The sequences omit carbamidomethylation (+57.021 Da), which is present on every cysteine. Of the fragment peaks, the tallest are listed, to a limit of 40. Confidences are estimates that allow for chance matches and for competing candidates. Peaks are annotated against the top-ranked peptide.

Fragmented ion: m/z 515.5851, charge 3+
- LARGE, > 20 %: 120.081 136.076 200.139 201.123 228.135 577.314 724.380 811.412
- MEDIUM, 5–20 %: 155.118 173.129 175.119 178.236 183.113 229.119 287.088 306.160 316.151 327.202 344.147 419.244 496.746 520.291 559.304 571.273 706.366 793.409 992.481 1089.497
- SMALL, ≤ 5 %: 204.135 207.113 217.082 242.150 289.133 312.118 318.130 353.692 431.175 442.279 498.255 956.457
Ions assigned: y1 = 175.119, y2 = 306.160, y3 = 419.244, y4 = 520.291, y5 = 577.314, y6 = 724.380, y7 = 811.412, y9 = 1089.497, b2 = 228.135, b3 = 327.202, b5 = 571.273, y2-NH3 = 289.133, y5-H2O = 559.304, y6-H2O = 706.366, y6-H2O(2+) = 353.692, y7-H2O = 793.409, y8-H2O = 956.457, a2 = 200.139, VE-CO internal = 201.123, VE internal = 229.119, VED internal = 344.147, immonium F = 120.081, immonium Y = 136.076
Matches:
  NIVEDYSFGTLMR [secure]
Modifications: none | Chemical formula: C68H105N17O22S | Precursor error: -0.4 ppm | Matched intensity: 81% | Backbone bonds with an ion: 11 of 12 | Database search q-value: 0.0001 | Precursor neutral mass: 1543.733 Da

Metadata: The study's record names Spodoptera frugiperda and Trichoplusia ni. The peptides come from proteins digested with trypsin. Fragments with a clear isotope pattern were recalculated as singly charged ions.